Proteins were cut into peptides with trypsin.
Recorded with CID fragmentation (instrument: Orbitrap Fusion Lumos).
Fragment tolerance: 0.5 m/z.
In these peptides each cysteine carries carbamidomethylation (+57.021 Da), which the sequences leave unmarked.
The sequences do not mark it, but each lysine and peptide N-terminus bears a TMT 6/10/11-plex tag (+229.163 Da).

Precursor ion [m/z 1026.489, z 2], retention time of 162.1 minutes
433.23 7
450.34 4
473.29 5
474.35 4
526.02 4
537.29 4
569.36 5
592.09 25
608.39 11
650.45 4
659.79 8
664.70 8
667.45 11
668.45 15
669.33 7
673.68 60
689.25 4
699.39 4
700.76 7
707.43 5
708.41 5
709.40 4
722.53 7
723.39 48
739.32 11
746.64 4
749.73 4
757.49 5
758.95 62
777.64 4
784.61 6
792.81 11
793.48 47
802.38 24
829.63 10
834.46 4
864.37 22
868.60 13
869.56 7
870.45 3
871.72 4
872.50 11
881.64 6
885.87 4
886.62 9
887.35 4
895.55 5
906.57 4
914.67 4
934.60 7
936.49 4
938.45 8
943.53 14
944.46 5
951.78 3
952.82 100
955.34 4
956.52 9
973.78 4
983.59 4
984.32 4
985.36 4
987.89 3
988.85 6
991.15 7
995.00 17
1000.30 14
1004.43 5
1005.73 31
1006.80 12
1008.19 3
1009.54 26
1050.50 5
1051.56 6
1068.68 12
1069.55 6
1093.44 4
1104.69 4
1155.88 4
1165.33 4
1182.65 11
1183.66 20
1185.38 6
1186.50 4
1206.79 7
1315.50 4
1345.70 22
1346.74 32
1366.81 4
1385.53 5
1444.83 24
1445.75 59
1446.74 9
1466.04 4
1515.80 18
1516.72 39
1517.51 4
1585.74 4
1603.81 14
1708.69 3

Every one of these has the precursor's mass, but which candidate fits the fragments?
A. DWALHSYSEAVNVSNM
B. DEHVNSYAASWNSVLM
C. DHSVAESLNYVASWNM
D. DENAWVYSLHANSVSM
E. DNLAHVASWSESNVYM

Candidate C: DHSVAESLNYVASWNM. A count of matched b and y ions gives 5 for A, 7 for B, 21 for C, 10 for D and 4 for E.

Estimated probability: 0.99
Annotation: 450.34 [y3]; 537.29 [y4]; 608.39 [y5]; 707.43 [y6]; 870.45 [y7]; 569.36 [b3]; 668.45 [b4]; 868.60 [b6]; 1068.68 [b8]; 1182.65 [b9]; 592.09 [b9++]; 1345.70 [b10]; 673.68 [b10++]; 1444.83 [b11]; 1515.80 [b12]; 433.23 [y3-NH3]; 650.45 [b4-H2O]; 669.33 [b4 iso1]; 869.56 [b6 iso1]; 1069.55 [b8 iso1]